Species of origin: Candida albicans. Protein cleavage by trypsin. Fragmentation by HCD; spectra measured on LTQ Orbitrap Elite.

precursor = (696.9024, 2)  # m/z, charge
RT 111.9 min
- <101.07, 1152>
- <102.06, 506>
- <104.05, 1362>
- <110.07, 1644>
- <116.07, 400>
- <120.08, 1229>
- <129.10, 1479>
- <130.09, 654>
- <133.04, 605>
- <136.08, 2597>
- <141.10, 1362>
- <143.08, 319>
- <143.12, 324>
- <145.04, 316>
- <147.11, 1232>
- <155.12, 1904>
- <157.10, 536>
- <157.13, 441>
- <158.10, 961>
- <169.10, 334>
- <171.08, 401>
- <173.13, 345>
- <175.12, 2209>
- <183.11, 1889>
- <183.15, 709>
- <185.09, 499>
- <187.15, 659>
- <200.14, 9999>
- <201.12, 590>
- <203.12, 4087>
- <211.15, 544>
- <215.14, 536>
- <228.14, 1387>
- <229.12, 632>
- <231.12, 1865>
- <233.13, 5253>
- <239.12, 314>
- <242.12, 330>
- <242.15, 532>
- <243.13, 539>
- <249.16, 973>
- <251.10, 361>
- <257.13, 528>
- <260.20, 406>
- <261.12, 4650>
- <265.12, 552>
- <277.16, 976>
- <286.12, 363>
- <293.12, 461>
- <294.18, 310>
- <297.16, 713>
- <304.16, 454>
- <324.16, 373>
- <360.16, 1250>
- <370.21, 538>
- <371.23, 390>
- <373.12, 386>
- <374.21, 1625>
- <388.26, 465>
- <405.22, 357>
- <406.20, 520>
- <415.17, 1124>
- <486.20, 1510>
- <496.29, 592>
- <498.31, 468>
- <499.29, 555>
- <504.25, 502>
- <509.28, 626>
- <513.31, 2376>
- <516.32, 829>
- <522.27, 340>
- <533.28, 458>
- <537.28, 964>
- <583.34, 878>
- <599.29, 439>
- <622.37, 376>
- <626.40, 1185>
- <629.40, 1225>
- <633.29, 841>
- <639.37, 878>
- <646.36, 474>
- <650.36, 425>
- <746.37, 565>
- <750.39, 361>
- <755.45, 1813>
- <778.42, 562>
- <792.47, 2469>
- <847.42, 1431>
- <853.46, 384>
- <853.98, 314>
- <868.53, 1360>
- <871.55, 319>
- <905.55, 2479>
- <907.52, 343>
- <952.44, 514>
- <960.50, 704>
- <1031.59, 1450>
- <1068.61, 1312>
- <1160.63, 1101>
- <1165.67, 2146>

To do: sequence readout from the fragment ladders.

The precursor's neutral mass is 1391.790 Da, given m/z 696.9024 and charge 2+.

The y series goes from the C-terminus, and its starting value is water plus a proton (19.018):
y1 147.11: +128.09 = K
y2 260.20: +113.09 = L/I
y3 388.26: +128.06 = Q
y4 516.32: +128.06 = Q
y5 629.40: +113.08 = L/I
y6 792.47: +163.07 = Y
y7 905.55: +113.08 = L/I
y8 1068.61: +163.06 = Y
y9 1165.67: +97.06 = P
Subtracting the last y ion from MH+: 227.13 = a gap that could be A + R, or L/I + N, or Q + V

Partial sequence: <227.13>PYLYLQQLK. Any L could be I.

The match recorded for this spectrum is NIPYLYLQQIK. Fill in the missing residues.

227.13 = NI (calculated 227.127)
Its calculated mass is 1391.781 Da, and the precursor gives 1391.790.

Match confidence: 0.99
Labelled peaks:
immonium Q 101.07
y1-H2O 129.10
y1-NH3 130.09
immonium Y 136.08
y1 147.11
a2 200.14
b2 228.14
y2 260.20
y3-NH3 371.23
int. IPY 374.21
y3 388.26
int. YLQ 405.22
y4-H2O 498.31
y4-NH3 499.29
y4 516.32
int. YLQQ 533.28
int. PYLY 537.28
y9++ 583.34
y5 629.40
int. PYLYL 650.36
int. PYLYLQ 778.42
y6 792.47
y7 905.55
y8 1068.61
y9 1165.67